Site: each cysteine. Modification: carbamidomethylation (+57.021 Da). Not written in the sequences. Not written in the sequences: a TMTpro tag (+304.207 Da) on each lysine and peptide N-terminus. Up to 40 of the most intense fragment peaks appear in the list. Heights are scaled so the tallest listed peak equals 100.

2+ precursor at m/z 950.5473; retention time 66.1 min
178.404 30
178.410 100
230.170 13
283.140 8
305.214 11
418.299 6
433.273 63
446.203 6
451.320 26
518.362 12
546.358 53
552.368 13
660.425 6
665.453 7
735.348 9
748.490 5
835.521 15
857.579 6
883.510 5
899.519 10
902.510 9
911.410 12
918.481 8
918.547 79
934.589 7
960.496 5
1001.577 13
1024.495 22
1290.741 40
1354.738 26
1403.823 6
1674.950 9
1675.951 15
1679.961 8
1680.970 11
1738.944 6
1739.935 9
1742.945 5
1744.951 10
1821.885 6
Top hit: QIPCVVSM[Oxidation]LTK
ID confidence: 99%
PTMs: oxidation on M8 | Molecular formula: C71[13C]14H148N16[15N]4O23S2 | Monoisotopic mass: 1899.0819 Da | Mass error: -1.0 ppm | Intensity explained: 56% | Bonds covered: 7 of 10 | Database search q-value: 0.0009 | Source protein: Caspase-7 (CASP7, P55210) | Protein positions: 287-297 | Organism: Homo sapiens | Order taken from the database: P3-V5, S7-M8
Labelled peaks: precursor-CH4SO 2+ at 918.547, b1 at 433.273, b2 at 546.358, y9-CH4SO at 1290.741, y1 at 451.320, y9 at 1354.738, y5-CH4SO at 835.521, b6 at 1001.577, y2 at 552.368, a2 at 518.362, cleaved tag at 305.214, y5 at 899.519, b5 at 902.510, y6-CH4SO at 934.589, y3 at 665.453, y10-CH4SO at 1403.823, y4-CH4SO at 748.490

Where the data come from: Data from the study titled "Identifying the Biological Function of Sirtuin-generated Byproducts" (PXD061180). Sample species: Homo sapiens. Sample conditions: strain: HCT116; material: cell lysate; extract: soluble fraction after 48-58 °C heat gradient; multiplexed treatments: water control, O-acetyl-ADP-ribose, ADP-ribose, nicotinamide, NAD, AMP (1 mM each). Protein digestion was performed with trypsin. Which instrument and fragmentation? Orbitrap Fusion Lumos and HCD.